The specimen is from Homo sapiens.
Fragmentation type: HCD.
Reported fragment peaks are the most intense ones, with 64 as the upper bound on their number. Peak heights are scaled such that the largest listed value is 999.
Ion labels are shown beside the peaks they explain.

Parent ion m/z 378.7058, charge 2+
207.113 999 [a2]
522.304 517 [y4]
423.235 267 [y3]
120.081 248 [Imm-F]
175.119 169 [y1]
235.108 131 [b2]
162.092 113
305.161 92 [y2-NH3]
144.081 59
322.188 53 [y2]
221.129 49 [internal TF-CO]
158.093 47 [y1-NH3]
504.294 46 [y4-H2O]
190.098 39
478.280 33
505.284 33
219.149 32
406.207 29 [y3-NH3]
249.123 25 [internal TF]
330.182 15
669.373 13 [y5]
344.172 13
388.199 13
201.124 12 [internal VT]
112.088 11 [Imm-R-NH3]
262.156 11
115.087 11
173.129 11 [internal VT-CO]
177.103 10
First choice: SFVTFR (prob. 99%)
Chemical formula: C36H53N9O9 | Monoisotopic mass: 755.3966 Da | Bond coverage: 5 of 5 | Precursor neutral mass: 755.397 Da | Residues whose order the peaks leave open: none